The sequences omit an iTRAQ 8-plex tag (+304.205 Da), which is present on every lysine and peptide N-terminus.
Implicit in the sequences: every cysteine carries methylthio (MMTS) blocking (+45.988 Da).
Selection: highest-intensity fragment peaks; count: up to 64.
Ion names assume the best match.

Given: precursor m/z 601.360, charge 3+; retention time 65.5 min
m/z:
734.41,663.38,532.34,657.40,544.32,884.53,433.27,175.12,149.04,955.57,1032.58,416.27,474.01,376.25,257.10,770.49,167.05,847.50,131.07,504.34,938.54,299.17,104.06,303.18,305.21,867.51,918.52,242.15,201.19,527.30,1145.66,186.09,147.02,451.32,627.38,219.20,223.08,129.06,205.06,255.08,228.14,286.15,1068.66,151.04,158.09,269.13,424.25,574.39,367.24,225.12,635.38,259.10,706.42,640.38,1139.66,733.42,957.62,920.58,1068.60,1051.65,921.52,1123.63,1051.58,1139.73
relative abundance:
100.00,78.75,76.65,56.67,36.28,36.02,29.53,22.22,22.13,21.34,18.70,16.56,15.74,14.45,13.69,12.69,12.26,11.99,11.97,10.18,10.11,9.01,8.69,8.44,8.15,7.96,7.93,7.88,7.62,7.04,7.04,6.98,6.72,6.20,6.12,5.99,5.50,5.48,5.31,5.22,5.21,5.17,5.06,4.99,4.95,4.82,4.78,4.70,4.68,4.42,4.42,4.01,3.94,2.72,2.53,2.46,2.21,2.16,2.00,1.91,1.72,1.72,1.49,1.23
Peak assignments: 175.12 = y1; 303.18 = y2; 416.27 = y3; 544.32 = y4; 657.40 = y5; 770.49 = y6; 884.53 = y7; 955.57 = y8; 1068.66 = y9; 424.25 = y11+++; 376.25 = b1; 433.27 = b2; 532.34 = b3; 663.38 = b4; 734.41 = b5; 847.50 = b6; 1032.58 = b8; 1145.66 = b9; 158.09 = y1-NH3; 286.15 = y2-NH3; 527.30 = y4-NH3; 640.38 = y5-NH3; 867.51 = y7-NH3; 938.54 = y8-NH3; 504.34 = a3; 635.38 = a4; 706.42 = a5; 186.09 = AN internal; 242.15 = LQ internal; 299.17 = LAN internal; 104.06 = imm(M); 305.21 = whole tag
Sequence: AGVMALANLLQIQR
Certainty: confident, 99%
Mods: only the fixed ones | Molecular formula: C72[13C]7H140N23[15N]O21S | Cleavages seen: 13 of 13 | Source protein: RNA transcription, translation and transport factor protein (RTRAF, Q9Y224) | Protein positions: 132-145 | Precursor neutral mass: 1801.058 Da | Order taken from the database: none

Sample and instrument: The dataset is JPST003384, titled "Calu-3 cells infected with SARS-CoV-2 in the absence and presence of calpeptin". The analysed material came from Homo sapiens. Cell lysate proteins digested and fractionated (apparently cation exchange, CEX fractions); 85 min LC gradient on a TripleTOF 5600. Recorded for this sample: strain: Calu-3; material: cells. Proteins were cut into peptides with trypsin. Instrument | TripleTOF 5600.